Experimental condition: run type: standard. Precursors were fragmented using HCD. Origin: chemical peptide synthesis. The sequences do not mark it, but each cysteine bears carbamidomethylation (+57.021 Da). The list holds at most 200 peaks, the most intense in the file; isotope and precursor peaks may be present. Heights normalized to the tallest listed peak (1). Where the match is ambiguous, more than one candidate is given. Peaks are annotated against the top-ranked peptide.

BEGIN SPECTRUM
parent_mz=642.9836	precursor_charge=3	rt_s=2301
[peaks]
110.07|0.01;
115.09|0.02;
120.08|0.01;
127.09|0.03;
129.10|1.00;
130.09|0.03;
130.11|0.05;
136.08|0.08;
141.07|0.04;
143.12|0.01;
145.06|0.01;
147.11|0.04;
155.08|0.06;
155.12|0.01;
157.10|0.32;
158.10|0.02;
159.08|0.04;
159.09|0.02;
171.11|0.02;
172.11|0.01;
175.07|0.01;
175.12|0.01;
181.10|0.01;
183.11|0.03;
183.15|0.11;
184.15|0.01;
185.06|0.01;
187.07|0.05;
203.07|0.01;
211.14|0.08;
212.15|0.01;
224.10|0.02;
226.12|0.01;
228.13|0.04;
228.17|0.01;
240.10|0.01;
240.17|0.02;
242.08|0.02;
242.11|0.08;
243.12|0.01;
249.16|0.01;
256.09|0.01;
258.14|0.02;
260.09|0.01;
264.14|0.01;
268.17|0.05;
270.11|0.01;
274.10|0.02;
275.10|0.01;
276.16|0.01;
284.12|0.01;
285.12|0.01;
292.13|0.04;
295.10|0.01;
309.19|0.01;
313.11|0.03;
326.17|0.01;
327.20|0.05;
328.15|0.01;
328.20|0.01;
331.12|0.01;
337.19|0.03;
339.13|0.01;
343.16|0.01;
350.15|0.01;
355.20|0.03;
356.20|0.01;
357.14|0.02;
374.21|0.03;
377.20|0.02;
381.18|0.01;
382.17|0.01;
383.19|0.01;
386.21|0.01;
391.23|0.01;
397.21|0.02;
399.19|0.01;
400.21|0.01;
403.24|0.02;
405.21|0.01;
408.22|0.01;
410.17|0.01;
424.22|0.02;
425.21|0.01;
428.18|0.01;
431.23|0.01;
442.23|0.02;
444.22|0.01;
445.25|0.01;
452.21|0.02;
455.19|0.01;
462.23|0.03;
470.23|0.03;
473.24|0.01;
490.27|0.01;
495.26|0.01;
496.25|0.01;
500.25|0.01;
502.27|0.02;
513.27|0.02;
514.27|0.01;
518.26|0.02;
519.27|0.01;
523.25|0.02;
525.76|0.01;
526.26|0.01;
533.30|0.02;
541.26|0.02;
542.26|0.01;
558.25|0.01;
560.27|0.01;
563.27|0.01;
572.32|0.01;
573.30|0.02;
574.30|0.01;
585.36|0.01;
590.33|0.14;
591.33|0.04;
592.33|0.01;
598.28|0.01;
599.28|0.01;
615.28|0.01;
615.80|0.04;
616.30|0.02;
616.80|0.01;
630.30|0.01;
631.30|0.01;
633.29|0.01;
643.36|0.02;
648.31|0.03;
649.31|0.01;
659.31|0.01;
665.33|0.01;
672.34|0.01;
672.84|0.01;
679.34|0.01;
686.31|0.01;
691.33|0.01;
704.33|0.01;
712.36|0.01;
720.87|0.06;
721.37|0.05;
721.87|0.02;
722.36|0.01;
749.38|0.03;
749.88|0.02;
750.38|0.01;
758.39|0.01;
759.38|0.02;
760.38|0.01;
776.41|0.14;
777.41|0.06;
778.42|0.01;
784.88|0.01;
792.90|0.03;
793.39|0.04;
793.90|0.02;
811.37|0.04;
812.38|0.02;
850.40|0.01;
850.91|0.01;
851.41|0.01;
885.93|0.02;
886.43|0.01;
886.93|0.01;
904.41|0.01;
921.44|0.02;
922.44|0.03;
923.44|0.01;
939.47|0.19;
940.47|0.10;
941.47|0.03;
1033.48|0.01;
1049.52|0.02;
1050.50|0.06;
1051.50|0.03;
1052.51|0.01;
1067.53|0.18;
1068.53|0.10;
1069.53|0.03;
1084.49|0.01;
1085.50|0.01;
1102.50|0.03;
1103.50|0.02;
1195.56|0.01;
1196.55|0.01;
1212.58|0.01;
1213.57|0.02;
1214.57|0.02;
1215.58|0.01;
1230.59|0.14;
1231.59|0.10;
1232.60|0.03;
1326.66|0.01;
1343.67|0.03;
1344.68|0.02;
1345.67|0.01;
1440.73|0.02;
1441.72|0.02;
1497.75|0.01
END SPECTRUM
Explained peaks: 147.11 -> y1 +K; 276.16 -> y2 +E; 377.20 -> y3 +T; 533.30 -> y4 +R; 590.33 -> y5 +G; 776.41 -> y6 +W; 939.47 -> y7 +Y; 1067.53 -> y8 +Q; 1230.59 -> y9 +Y; 615.80 -> y9^2+; 1343.67 -> y10 +L; 672.34 -> y10^2+; 1440.73 -> y11 +P; 720.87 -> y11^2+; 1497.75 -> y12 +G; 749.38 -> y12^2+; 792.90 -> y13^2+ +S; 850.40 -> y14^2+ +D; 885.93 -> y15^2+ +A; 157.10 -> b2 +GV; 228.13 -> b3 +A; 343.16 -> b4 +D; 130.09 -> y1-NH3; 258.14 -> y2-H2O; 572.32 -> y5-H2O; 573.30 -> y5-NH3; 758.39 -> y6-H2O; 759.38 -> y6-NH3; 922.44 -> y7-NH3; 1049.52 -> y8-H2O; 1050.50 -> y8-NH3; 525.76 -> y8-NH3^2+; 1212.58 -> y9-H2O; 1213.57 -> y9-NH3; 1326.66 -> y10-NH3; 712.36 -> y11-NH3^2+; 679.34 -> b8-H2O; 129.10 -> a2; 127.09 -> int GP-CO; 143.12 -> int VA-CO; 145.06 -> int SG; 155.08 -> int GP; 159.08 -> int AD-CO; 171.11 -> int VA; 175.07 -> int DS-CO; 183.15 -> int PL-CO; 185.06 -> int DS-H2O; 187.07 -> int AD; 203.07 -> int DS; 211.14 -> int PL; 224.10 -> int SGP-H2O; 242.08 -> int DSG-H2O; 242.11 -> int SGP; 256.09 -> int ADS-H2O; 260.09 -> int DSG; 264.14 -> int YQ-CO; 268.17 -> int GPL; 274.10 -> int ADS; 292.13 -> int YQ; 331.12 -> int ADSG; 350.15 -> int YW; 355.20 -> int SGPL; 357.14 -> int DSGP; 374.21 -> int PLY; 400.21 -> int WGR; 405.21 -> int LYQ; 431.23 -> int GPLY; 444.22 -> int GRTE; 455.19 -> int YQY; 502.27 -> int PLYQ; 563.27 -> int YWGR; 665.33 -> int PLYQY; 851.41 -> int PLYQYW; 136.08 -> imm(Y); 159.09 -> imm(W); 130.11 -> a2 13C; 158.10 -> b2 13C; 184.15 -> int PL-CO 13C; 212.15 -> int PL 13C; 243.12 -> int SGP 13C; 356.20 -> int SGPL 13C; 526.26 -> y8-NH3^2+ 13C; 591.33 -> y5 13C; 592.33 -> y5 13C2; 616.30 -> y9^2+ 13C; 616.80 -> y9^2+ 13C2; 672.84 -> y10^2+ 13C; 721.37 -> y11^2+ 13C; 721.87 -> y11^2+ 13C2; 749.88 -> y12^2+ 13C; 750.38 -> y12^2+ 13C2; 760.38 -> y6-NH3 13C; 777.41 -> y6 13C; 778.42 -> y6 13C2; 850.91 -> y14^2+ 13C; 886.43 -> y15^2+ 13C; 886.93 -> y15^2+ 13C2; 923.44 -> y7-NH3 13C; 940.47 -> y7 13C; 941.47 -> y7 13C2; 1051.50 -> y8-NH3 13C; 1052.51 -> y8-NH3 13C2; 1068.53 -> y8 13C; 1069.53 -> y8 13C2; 1214.57 -> y9-NH3 13C; 1215.58 -> y9-NH3 13C2; 1231.59 -> y9 13C; 1232.60 -> y9 13C2; 1344.68 -> y10 13C; 1345.67 -> y10 13C2; 1441.72 -> y11 13C
Putative IDs:
* GVADSGPLYQYWGRTEK (prob. 0.99)
Modified residues: none; Elemental formula: C87H127N23O27; Calculated monoisotopic mass: 1925.9272 Da; Precursor error: +0.9 ppm; Bond coverage: 15 of 16; Measured neutral mass: 1925.929 Da